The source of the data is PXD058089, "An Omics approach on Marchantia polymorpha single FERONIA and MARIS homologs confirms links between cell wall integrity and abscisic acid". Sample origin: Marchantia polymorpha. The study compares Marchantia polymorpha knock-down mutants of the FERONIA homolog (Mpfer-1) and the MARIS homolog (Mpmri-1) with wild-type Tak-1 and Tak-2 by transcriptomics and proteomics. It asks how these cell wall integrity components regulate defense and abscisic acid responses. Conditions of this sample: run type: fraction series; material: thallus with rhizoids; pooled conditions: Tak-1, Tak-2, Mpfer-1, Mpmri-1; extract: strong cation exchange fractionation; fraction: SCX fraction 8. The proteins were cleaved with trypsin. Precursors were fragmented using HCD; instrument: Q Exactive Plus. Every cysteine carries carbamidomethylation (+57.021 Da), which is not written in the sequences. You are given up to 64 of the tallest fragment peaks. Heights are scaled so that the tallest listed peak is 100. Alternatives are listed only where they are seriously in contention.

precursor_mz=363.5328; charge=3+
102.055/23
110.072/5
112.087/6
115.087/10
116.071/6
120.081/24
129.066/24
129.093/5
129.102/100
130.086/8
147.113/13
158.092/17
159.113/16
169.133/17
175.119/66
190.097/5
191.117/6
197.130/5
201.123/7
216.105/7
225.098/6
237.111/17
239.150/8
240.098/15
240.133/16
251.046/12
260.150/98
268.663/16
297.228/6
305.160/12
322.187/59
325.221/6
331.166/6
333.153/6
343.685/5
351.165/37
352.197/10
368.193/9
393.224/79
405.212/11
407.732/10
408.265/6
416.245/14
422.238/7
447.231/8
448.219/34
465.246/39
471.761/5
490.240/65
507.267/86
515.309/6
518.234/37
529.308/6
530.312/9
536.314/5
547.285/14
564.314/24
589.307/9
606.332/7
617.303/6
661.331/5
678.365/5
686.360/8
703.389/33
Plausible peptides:
  EQKPVNAFR	99%
Monoisotopic mass: 1087.5774 Da
Matched intensity: 52%
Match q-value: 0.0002
Neutral mass: 1087.577 Da
Identified fragments:
102.055/23 a(1)
110.072/5 n/a
112.087/6 immonium R-17
115.087/10 n/a
116.071/6 n/a
120.081/24 immonium F
129.066/24 n/a
129.093/5 n/a
129.102/100 n/a
130.086/8 n/a
147.113/13 n/a
158.092/17 y(1)-17
159.113/16 n/a
169.133/17 int PV-28
175.119/66 y(1)
190.097/5 n/a
191.117/6 n/a
197.130/5 int PV
201.123/7 n/a
216.105/7 n/a
225.098/6 n/a
237.111/17 n/a
239.150/8 n/a
240.098/15 b(2)-18
240.133/16 n/a
251.046/12 n/a
260.150/98 n/a
268.663/16 n/a
297.228/6 n/a
305.160/12 y(2)-17
322.187/59 y(2)
325.221/6 int KPV
331.166/6 n/a
333.153/6 int NAF
343.685/5 y(6)-17^2+
351.165/37 n/a
352.197/10 y(6)^2+
368.193/9 b(3)-18
393.224/79 y(3)
405.212/11 n/a
407.732/10 y(7)-17^2+
408.265/6 n/a
416.245/14 y(7)^2+
422.238/7 n/a
447.231/8 n/a
448.219/34 n/a
465.246/39 b(4)-18
471.761/5 y(8)-17^2+
490.240/65 y(4)-17
507.267/86 y(4)
515.309/6 n/a
518.234/37 n/a
529.308/6 n/a
530.312/9 n/a
536.314/5 n/a
547.285/14 n/a
564.314/24 b(5)-18
589.307/9 y(5)-17
606.332/7 y(5)
617.303/6 n/a
661.331/5 n/a
678.365/5 n/a
686.360/8 y(6)-17
703.389/33 y(6)